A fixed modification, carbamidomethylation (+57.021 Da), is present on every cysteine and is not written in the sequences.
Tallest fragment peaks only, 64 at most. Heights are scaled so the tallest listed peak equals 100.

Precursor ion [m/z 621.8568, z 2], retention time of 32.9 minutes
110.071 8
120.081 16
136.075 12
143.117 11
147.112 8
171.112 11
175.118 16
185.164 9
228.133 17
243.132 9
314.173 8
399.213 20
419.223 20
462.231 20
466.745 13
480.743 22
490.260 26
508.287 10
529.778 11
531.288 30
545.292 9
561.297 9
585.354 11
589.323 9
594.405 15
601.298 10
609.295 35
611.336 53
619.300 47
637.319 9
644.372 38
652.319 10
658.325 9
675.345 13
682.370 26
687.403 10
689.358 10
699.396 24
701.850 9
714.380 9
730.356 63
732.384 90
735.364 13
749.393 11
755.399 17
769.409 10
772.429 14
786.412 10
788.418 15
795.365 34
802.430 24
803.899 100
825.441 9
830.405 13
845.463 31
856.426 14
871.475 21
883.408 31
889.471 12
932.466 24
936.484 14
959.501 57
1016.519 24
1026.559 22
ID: AVLNILEASQGK
Chance of being right: 0.99
Modified residues: none; Precursor mass error: +0.9 ppm; Intensity explained: 24%; Bonds covered: 8 of 11; Protein: Paladin (PPAR00522_LOCUS20174, A0A7S0YR86); Position in protein: 77-88; Order taken from the database: A1-V2, S9-G11
Fragment annotation:
110.071 8 n/a
120.081 16 n/a
136.075 12 n/a
143.117 11 a2
147.112 8 y1
171.112 11 b2
175.118 16 n/a
185.164 9 n/a
228.133 17 n/a
243.132 9 n/a
314.173 8 n/a
399.213 20 n/a
419.223 20 y4
462.231 20 n/a
466.745 13 n/a
480.743 22 n/a
490.260 26 y5
508.287 10 n/a
529.778 11 n/a
531.288 30 n/a
545.292 9 n/a
561.297 9 n/a
585.354 11 n/a
589.323 9 n/a
594.405 15 n/a
601.298 10 y6-H2O
609.295 35 n/a
611.336 53 n/a
619.300 47 y6
637.319 9 n/a
644.372 38 n/a
652.319 10 n/a
658.325 9 n/a
675.345 13 n/a
682.370 26 n/a
687.403 10 n/a
689.358 10 n/a
699.396 24 n/a
701.850 9 n/a
714.380 9 y7-H2O
730.356 63 n/a
732.384 90 y7
735.364 13 n/a
749.393 11 n/a
755.399 17 n/a
769.409 10 n/a
772.429 14 n/a
786.412 10 n/a
788.418 15 n/a
795.365 34 n/a
802.430 24 n/a
803.899 100 n/a
825.441 9 n/a
830.405 13 n/a
845.463 31 y8
856.426 14 n/a
871.475 21 n/a
883.408 31 n/a
889.471 12 n/a
932.466 24 n/a
936.484 14 n/a
959.501 57 y9
1016.519 24 n/a
1026.559 22 n/a

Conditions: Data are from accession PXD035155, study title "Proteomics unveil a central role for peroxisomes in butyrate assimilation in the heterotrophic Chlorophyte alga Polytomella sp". In terms of species, the sample is from Polytomella sp. SAG 198.80. Sample conditions: strain: SAG 198.80; material: cells; medium: HBP medium with butyrate (1 gC/L); time: exponential growth phase. Digestion: trypsin. Instrument used: Q Exactive HF.